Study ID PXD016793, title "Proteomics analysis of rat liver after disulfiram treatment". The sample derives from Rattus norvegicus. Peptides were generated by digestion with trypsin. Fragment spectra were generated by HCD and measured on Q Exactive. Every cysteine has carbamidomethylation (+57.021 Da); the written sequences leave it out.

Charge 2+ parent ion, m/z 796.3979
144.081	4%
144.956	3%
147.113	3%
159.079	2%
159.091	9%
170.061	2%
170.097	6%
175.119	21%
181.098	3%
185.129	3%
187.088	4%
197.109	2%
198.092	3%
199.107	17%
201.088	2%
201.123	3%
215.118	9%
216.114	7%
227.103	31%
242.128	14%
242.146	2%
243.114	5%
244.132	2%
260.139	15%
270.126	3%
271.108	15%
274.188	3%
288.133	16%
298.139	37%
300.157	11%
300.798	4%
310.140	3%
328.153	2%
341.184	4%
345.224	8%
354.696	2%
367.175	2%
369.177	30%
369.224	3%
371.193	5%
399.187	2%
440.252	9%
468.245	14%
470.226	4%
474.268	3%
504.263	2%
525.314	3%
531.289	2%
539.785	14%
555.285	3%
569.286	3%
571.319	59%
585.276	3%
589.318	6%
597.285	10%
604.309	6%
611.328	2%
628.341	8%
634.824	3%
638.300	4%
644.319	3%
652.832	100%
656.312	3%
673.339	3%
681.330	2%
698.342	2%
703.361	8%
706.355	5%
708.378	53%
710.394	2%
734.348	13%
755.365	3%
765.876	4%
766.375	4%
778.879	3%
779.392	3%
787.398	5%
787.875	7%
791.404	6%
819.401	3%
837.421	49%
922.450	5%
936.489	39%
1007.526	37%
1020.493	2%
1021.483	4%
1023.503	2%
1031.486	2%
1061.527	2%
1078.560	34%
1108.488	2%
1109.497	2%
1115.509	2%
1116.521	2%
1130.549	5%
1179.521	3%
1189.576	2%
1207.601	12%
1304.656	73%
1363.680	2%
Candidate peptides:
* WTPEAAVEHPEAVR 0.99
Mods: none | Formula: C71H106N20O22 | Calculated mass: 1590.7791 Da | Explained intensity: 77% | Bond coverage: 13 of 13 | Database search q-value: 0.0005 | Termini: one end was not made by the enzyme
Fragment assignments: 175.119 y(1), 274.188 y(2), 345.224 y(3), 474.268 y(4), 571.319 y(5), 708.378 y(6), 837.421 y(7), 936.489 y(8), 1007.526 y(9), 504.263 y(9)++, 1078.560 y(10), 539.785 y(10)++, 1207.601 y(11), 604.309 y(11)++, 1304.656 y(12), 652.832 y(12)++, 703.361 y(13)++, 288.133 b(2), 656.312 b(6), 755.365 b(7), 1021.483 b(9), 819.401 y(7)-H2O, 1061.527 y(10)-NH3, 644.319 y(12)-NH3++, 270.126 b(2)-H2O, 367.175 b(3)-H2O, 638.300 b(6)-H2O, 260.139 a(2), 787.398 prec-H2O++, 787.875 prec-NH3++, 181.098 internal TP-H2O, 199.107 internal TP, 201.088 internal EA, 227.103 internal PE, 298.139 internal PEA, 300.157 internal AVE, 310.140 internal TPE-H2O, 328.153 internal TPE, 369.177 internal PEAA, 371.193 internal EAAV, 399.187 internal TPEA, 468.245 internal PEAAV, 597.285 internal PEAAVE, 159.091 imm W